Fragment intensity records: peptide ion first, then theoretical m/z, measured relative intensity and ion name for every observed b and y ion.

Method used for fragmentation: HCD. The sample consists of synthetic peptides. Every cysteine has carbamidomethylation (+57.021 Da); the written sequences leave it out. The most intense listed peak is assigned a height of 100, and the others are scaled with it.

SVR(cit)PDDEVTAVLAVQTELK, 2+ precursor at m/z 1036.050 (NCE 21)
BEGIN PEAKS
m=147.113 i=3 = y1
m=187.108 i=70 = b2
m=260.197 i=5 = y2
m=344.193 i=100 = b3
m=490.287 i=12 = y4
m=618.346 i=35 = y5
m=671.299 i=4 = b6
m=717.414 i=23 = y6
m=788.451 i=35 = y7
m=800.342 i=9 = b7
m=864.457 i=73 = y16++
m=899.411 i=18 = b8
m=901.535 i=49 = y8
m=942.999 i=97 = y17++
m=1071.641 i=11 = y10
m=1170.564 i=19 = b11
m=1172.688 i=33 = y11
m=1271.757 i=12 = y12
m=1283.648 i=13 = b12
m=1354.685 i=11 = b13
m=1453.753 i=14 = b14
m=1727.906 i=90 = y16
END PEAKS

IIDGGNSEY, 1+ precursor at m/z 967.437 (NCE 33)
BEGIN PEAKS
m=182.081 i=38 = y1
m=227.175 i=100 = b2
m=311.124 i=24 = y2
m=342.202 i=80 = b3
m=398.156 i=30 = y3
m=399.224 i=21 = b4
m=456.245 i=37 = b5
m=570.288 i=81 = b6
m=626.242 i=17 = y6
m=657.320 i=85 = b7
m=786.363 i=23 = b8
END PEAKS

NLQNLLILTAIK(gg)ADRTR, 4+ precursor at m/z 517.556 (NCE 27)
BEGIN PEAKS
m=175.119 i=1 = y1
m=228.134 i=6 = b2
m=356.193 i=5 = b3
m=382.551 i=4 = y9+++
m=420.246 i=7 = y10+++
m=430.738 i=2 = y6++
m=432.268 i=4 = y3
m=457.940 i=1 = y11+++
m=470.236 i=9 = b4
m=487.281 i=12 = y7++
m=522.799 i=27 = y8++
m=547.295 i=2 = y4
m=573.323 i=92 = y9++
m=583.320 i=31 = b5
m=614.030 i=3 = y15+++
m=629.865 i=100 = y10++
m=686.407 i=76 = y11++
m=696.404 i=20 = b6
m=742.949 i=15 = y12++
m=799.491 i=5 = y13++
m=809.488 i=10 = b7
m=856.513 i=2 = y14++
END PEAKS

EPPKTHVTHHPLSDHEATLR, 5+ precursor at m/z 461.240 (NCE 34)
BEGIN PEAKS
m=175.119 i=58 = y1
m=288.203 i=17 = y2
m=345.682 i=3 = b6++
m=363.698 i=42 = y6++
m=380.200 i=25 = y10+++
m=389.251 i=42 = y3
m=421.212 i=14 = y7++
m=425.886 i=11 = y11+++
m=460.288 i=100 = y4
m=464.728 i=53 = y8++
m=471.573 i=3 = y12+++
m=505.255 i=17 = y13+++
m=521.270 i=31 = y9++
m=526.267 i=8 = b14+++
m=538.278 i=6 = y14+++
m=569.796 i=50 = y10++
m=583.964 i=6 = y15+++
m=589.330 i=67 = y5
m=617.647 i=6 = y16+++
m=638.326 i=8 = y11++
m=726.389 i=22 = y6
m=757.379 i=3 = y13++
m=789.425 i=6 = b7
m=841.416 i=8 = y7
m=928.448 i=28 = y8
m=1041.532 i=6 = y9
m=1138.585 i=8 = y10
END PEAKS

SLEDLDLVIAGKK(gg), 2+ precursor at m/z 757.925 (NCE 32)
BEGIN PEAKS
m=201.123 i=69 = b2
m=261.156 i=23 = y1
m=330.166 i=17 = b3
m=389.251 i=16 = y2
m=445.193 i=30 = b4
m=446.272 i=50 = y3
m=517.309 i=71 = y4
m=558.277 i=13 = b5
m=630.393 i=100 = y5
m=673.304 i=19 = b6
m=729.462 i=74 = y6
m=786.388 i=19 = b7
m=842.546 i=53 = y7
m=885.456 i=17 = b8
m=957.573 i=87 = y8
m=1070.657 i=26 = y9
m=1185.684 i=35 = y10
m=1314.726 i=32 = y11
END PEAKS

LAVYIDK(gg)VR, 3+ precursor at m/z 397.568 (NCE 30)
BEGIN PEAKS
m=175.119 i=18 = y1
m=185.128 i=40 = b2
m=274.187 i=21 = y2
m=284.197 i=18 = b3
m=372.722 i=3 = y5++
m=447.260 i=5 = b4
m=454.253 i=5 = y6++
m=516.325 i=31 = y3
m=631.352 i=100 = y4
m=744.436 i=74 = y5
m=907.500 i=51 = y6
END PEAKS

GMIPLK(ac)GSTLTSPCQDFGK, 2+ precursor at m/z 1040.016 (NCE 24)
BEGIN PEAKS
m=204.134 i=2 = y2
m=302.153 i=2 = b3
m=351.203 i=3 = y3
m=399.206 i=2 = b4
m=682.396 i=9 = b6
m=739.417 i=3 = b7
m=784.375 i=5 = y14++
m=826.449 i=2 = b8
m=851.372 i=13 = y7
m=889.443 i=100 = y16++
m=927.497 i=3 = b9
m=938.404 i=9 = y8
m=945.985 i=9 = y17++
m=1141.629 i=2 = b11
m=1152.535 i=4 = y10
m=1228.661 i=3 = b12
m=1253.583 i=4 = y11
m=1340.615 i=5 = y12
m=1397.637 i=20 = y13
m=1567.742 i=4 = y14
m=1777.879 i=5 = y16
END PEAKS

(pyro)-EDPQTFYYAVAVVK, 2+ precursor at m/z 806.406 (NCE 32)
BEGIN PEAKS
m=147.113 i=66 = y1
m=246.181 i=34 = y2
m=324.119 i=24 = b3
m=345.250 i=22 = y3
m=375.231 i=10 = y7++
m=416.287 i=41 = y4
m=452.178 i=23 = b4
m=515.355 i=19 = y5
m=553.225 i=37 = b5
m=586.392 i=24 = y6
m=693.377 i=18 = y12++
m=700.294 i=8 = b6
m=749.456 i=52 = y7
m=912.519 i=100 = y8
m=1059.587 i=47 = y9
m=1160.635 i=42 = y10
END PEAKS

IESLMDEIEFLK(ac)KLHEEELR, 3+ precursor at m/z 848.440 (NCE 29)
BEGIN PEAKS
m=175.119 i=5 = y1
m=243.134 i=55 = b2
m=288.203 i=12 = y2
m=330.166 i=26 = b3
m=406.698 i=2 = y6++
m=417.246 i=3 = y3
m=443.250 i=3 = b4
m=546.288 i=6 = y4
m=612.341 i=5 = y9++
m=668.883 i=4 = y10++
m=675.331 i=8 = y5
m=689.317 i=3 = b6
m=742.417 i=13 = y11++
m=806.938 i=22 = y12++
m=812.390 i=17 = y6
m=818.360 i=3 = b7
m=863.480 i=20 = y13++
m=925.474 i=15 = y7
m=928.002 i=18 = y14++
m=985.515 i=56 = y15++
m=1051.035 i=68 = y16++
m=1053.569 i=13 = y8
m=1107.577 i=18 = y17++
m=1151.093 i=100 = y18++
m=1215.615 i=24 = y19++
m=1223.674 i=7 = y9
m=1336.758 i=5 = y10
m=1483.827 i=4 = y11
m=1612.869 i=4 = y12
END PEAKS

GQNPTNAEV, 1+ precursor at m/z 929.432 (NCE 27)
BEGIN PEAKS
m=186.087 i=8 = b2
m=300.130 i=13 = b3
m=498.231 i=17 = b5
m=612.274 i=21 = b6
m=630.309 i=100 = y6
m=683.311 i=34 = b7
m=744.352 i=18 = y7
m=812.353 i=18 = b8
END PEAKS

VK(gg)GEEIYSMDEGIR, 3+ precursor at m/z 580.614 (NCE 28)
BEGIN PEAKS
m=175.119 i=5 = y1
m=288.203 i=1 = y2
m=329.164 i=3 = b5++
m=342.214 i=4 = b2
m=345.224 i=12 = y3
m=360.671 i=6 = y6++
m=385.706 i=2 = b6++
m=404.187 i=5 = y7++
m=467.237 i=2 = b7++
m=474.267 i=22 = y4
m=485.719 i=10 = y8++
m=510.753 i=4 = b8++
m=528.278 i=5 = b4
m=589.294 i=66 = y5
m=657.320 i=50 = b5
m=720.334 i=46 = y6
m=770.404 i=92 = b6
m=807.367 i=100 = y7
m=933.468 i=15 = b7
m=970.430 i=37 = y8
m=1020.500 i=9 = b8
END PEAKS

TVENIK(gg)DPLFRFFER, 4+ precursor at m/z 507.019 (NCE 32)
BEGIN PEAKS
m=175.119 i=7 = y1
m=201.123 i=11 = b2
m=330.166 i=1 = b3
m=371.206 i=4 = y8+++
m=444.209 i=3 = b4
m=451.230 i=5 = y3
m=490.261 i=1 = y10+++
m=507.780 i=6 = y7++
m=527.956 i=4 = y11+++
m=556.306 i=100 = y8++
m=565.970 i=1 = y12+++
m=598.298 i=1 = y4
m=613.819 i=24 = y9++
m=734.888 i=17 = y10++
m=791.430 i=6 = y11++
m=848.452 i=3 = y12++
END PEAKS